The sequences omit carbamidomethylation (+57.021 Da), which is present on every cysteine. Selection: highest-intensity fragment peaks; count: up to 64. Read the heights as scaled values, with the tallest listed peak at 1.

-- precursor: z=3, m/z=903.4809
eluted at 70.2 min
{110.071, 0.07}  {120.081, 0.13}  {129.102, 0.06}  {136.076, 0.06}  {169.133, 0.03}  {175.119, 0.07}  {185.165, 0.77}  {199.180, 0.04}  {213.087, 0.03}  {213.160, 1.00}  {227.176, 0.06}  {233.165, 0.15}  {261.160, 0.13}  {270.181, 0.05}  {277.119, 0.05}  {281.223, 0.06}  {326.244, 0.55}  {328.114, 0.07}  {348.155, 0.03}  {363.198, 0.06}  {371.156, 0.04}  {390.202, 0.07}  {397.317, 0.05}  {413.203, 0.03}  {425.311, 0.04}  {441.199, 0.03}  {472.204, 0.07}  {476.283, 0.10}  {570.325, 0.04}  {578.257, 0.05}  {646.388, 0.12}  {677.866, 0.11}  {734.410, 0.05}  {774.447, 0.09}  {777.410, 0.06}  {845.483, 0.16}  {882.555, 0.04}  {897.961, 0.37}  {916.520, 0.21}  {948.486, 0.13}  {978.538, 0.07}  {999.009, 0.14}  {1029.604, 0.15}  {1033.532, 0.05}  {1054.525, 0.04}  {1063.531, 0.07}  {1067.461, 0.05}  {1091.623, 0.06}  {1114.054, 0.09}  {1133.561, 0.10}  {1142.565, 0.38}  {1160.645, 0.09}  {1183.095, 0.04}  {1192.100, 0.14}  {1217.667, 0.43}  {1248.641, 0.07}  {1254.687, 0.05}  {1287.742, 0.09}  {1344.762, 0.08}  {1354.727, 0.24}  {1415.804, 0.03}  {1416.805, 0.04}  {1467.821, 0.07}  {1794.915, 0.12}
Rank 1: VILVGTETTPDDIHGMLAAQGILTSR (confidence 0.99)
PTMs: none; Protein: Pyruvate, phosphate dikinase (GQ588_03370, A0A857DGC1); Species: Dehalobacter restrictus; Measured neutral mass: 2707.421 Da; Order not shown by the fragments: V1-I2, P10-D12, G21-I22, T24-S25
Ions assigned: 110.071 (imm(H)), 175.119 (y1), 185.165 (a2), 199.180 (int IL-28), 213.087 (int PD), 213.160 (b2), 227.176 (int IL), 270.181 (int LVG), 326.244 (b3), 328.114 (int PDD), 363.198 (y3), 397.317 (a4), 425.311 (b4), 441.199 (int PDDI), 476.283 (y4), 578.257 (int PDDIH), 646.388 (y6), 677.866 (y13^2), 734.410 (y14^2), 774.447 (y7), 845.483 (y8), 897.961 (y17^2), 916.520 (y9), 948.486 (y18^2), 999.009 (y19^2), 1029.604 (y10), 1054.525 (y20-18^2), 1063.531 (y20^2), 1114.054 (y21^2), 1133.561 (y22-18^2), 1142.565 (y22^2), 1160.645 (y11), 1183.095 (y23-18^2), 1192.100 (y23^2), 1217.667 (y12), 1248.641 (y24^2), 1467.821 (y14), 1794.915 (y17)

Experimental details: Protease for the digest: trypsin. Acquisition details: instrument Orbitrap Exploris 480, fragmentation HCD.